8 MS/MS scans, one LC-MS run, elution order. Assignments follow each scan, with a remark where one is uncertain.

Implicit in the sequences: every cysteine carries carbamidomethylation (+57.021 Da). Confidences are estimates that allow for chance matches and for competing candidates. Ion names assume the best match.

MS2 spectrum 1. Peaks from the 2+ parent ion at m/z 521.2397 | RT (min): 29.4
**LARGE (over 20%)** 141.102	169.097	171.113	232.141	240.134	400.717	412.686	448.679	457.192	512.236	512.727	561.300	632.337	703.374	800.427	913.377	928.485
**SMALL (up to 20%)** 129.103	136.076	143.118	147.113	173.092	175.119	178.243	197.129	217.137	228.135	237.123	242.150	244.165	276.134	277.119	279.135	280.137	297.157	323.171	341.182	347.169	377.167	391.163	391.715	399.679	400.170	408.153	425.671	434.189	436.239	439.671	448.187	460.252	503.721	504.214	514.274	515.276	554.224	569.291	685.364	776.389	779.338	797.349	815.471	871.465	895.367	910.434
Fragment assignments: 129.10 [y1-H2O], 147.11 [y1], 217.14 [a2], 512.24 [parent-H2O^2], 512.73 [parent-NH3^2], 779.34 [y8-H2O], 797.35 [y8], 895.37 [b9], 910.43 [y9]
Putative peptide: MLAGELGANK with a calcium ion in place of two protons (+37.947 Da); the site is not settled (very low)

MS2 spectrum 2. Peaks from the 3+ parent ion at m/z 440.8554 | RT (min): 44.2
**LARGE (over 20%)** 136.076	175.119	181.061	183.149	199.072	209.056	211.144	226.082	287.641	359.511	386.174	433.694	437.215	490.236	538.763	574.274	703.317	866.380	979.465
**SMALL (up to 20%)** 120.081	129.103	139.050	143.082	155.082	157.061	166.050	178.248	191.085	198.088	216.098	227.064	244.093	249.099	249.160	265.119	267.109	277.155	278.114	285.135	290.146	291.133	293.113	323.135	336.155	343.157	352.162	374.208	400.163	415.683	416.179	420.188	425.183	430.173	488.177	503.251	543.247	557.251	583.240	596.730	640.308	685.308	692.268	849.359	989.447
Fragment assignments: 120.08 [immonium F], 155.08 [b2], 175.12 [y1], 290.15 [y2], 416.18 [y6^2], 420.19 [y3-NH3], 437.22 [y3]
Putative peptide: PGGMFCSFFDR (medium)

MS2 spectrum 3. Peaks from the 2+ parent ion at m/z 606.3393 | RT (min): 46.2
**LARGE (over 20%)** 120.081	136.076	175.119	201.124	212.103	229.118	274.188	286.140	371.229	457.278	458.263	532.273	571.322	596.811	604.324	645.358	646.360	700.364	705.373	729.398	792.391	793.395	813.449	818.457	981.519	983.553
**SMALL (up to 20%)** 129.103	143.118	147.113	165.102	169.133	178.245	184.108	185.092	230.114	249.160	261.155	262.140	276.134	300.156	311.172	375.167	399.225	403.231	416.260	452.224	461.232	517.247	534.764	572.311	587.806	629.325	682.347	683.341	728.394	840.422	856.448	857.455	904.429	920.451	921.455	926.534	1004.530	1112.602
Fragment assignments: 129.10 [y1-H2O], 147.11 [y1], 201.12 [a2], 229.12 [b2], 261.16 [y2], 286.14 [b3], 300.16 [EGL internal], 311.17 [PVN internal], 371.23 [a4], 399.23 [b4], 457.28 [y4], 572.31 [y5], 683.34 [y6-NH3], 700.36 [y6], 813.45 [y7], 926.53 [y8], 983.55 [y9], 1112.60 [y10]
Putative peptide: VEGLLQN[Deamidated]PVNK (low) / VEGLLQ[Deamidated]NPVNK (very low) / VEGLLQNPVN[Deamidated]K (very low)
Source protein: Xylose isomerase (Moth_2026, Q2RGW7)
Organism: Moorella thermoacetica

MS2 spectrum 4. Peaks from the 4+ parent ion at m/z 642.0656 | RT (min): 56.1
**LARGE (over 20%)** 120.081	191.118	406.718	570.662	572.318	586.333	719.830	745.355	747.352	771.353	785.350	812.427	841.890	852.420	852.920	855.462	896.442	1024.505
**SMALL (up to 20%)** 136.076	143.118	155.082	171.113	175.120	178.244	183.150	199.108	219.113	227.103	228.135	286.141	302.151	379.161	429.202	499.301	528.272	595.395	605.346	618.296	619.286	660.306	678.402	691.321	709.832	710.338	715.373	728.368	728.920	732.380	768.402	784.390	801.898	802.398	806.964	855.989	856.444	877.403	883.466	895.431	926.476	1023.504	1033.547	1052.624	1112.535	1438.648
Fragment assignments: 120.08 [immonium F], 143.12 [GI-CO internal], 155.08 [PG internal], 171.11 [GI internal], 175.12 [y1], 199.11 [PE-CO internal], 227.10 [PE internal], 228.14 [GGI internal], 302.15 [GMI internal], 406.72 [y8^2], 499.30 [y5], 586.33 [y6], 691.32 [b13^2], 715.37 [y7], 719.83 [b14^2], 728.37 [b6], 785.35 [b15^2], 812.43 [y8], 841.89 [b16^2], 877.40 [b17^2], 883.47 [y9], 1438.65 [b14]
Putative peptide: MFGVHRPPEGTGN[Deamidated]GMIAPESPGGIR (medium)

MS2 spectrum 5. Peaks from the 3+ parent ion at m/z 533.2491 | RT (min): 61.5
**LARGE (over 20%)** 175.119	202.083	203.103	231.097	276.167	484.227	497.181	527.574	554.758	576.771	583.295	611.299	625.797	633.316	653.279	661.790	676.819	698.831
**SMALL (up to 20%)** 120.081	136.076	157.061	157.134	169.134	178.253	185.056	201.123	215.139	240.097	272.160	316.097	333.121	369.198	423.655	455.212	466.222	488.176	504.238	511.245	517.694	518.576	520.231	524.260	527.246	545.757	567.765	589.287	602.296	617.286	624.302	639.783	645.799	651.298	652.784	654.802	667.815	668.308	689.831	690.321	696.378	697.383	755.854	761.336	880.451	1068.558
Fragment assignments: 175.12 [y1], 185.06 [b2-NH3], 202.08 [b2], 276.17 [y2], 316.10 [b3-NH3], 333.12 [b3], 466.22 [y13^3], 504.24 [y14^3], 520.23 [y10^2], 527.25 [parent-H2O^3], 527.57 [parent-NH3^3], 567.77 [y11-H2O^2], 576.77 [y11^2], 624.30 [y12-H2O^2], 633.32 [y12^2], 689.83 [y13-H2O^2], 690.32 [y13-NH3^2], 698.83 [y13^2], 755.85 [y14^2]
Putative peptide: SNMILAATGVNPDTR, carrying a calcium ion in place of two protons (+37.947 Da) at an undetermined site (fairly high)
Source protein: Small ribosomal subunit protein uS13 (rpsM, Q2RFS3)
Organism: Moorella thermoacetica

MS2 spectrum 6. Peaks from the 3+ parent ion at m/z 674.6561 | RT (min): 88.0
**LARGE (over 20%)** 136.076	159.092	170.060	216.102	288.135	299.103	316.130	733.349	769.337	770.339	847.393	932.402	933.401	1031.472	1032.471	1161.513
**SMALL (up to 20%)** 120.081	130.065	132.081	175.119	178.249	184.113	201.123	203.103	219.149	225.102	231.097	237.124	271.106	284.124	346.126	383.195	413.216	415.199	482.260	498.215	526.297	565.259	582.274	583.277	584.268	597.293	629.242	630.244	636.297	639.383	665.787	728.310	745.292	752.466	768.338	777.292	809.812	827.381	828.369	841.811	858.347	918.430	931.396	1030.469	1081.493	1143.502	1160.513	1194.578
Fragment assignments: 136.08 [immonium Y], 175.12 [y1], 203.10 [a2], 231.10 [b2], 284.12 [PDA internal], 346.13 [b3], 383.20 [PDAV internal], 482.26 [PDAVV internal], 565.26 [y4], 629.24 [b6], 630.24 [b6 isotope], 636.30 [y5], 728.31 [b7], 733.35 [y6], 827.38 [b8], 847.39 [y7], 918.43 [y8], 1081.49 [y9], 1194.58 [y10]
Putative peptide: TEDPDAVVIYANPAQMMR via the M+1 peak (high)

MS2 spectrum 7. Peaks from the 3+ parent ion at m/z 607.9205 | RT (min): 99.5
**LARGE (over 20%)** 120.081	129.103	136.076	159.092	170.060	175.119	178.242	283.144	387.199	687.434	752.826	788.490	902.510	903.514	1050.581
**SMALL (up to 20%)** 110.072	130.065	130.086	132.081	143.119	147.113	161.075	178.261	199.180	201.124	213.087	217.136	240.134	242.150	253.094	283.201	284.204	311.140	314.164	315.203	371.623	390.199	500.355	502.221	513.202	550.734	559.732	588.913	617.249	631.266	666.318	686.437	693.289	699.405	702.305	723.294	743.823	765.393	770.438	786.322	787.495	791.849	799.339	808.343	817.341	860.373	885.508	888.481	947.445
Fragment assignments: no assignments
Putative peptide: unknown

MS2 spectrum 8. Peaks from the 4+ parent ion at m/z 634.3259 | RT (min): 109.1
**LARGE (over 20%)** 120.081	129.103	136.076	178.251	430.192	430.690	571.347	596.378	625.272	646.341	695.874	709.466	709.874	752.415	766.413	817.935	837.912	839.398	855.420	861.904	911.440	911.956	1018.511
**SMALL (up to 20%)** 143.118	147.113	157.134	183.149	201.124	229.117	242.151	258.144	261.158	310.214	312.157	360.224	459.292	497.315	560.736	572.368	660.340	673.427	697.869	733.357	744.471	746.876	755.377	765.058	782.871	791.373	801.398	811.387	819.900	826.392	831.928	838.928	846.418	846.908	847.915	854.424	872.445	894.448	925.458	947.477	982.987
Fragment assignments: no assignments
Putative peptide: unknown

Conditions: Sample species: Moorella thermoacetica ATCC 39073. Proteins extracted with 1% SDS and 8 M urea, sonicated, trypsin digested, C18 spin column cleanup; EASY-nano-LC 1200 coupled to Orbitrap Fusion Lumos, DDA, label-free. Sample details: strain: ATCC 39073. Enzyme: trypsin. Run on Orbitrap Fusion Lumos, fragmented with HCD.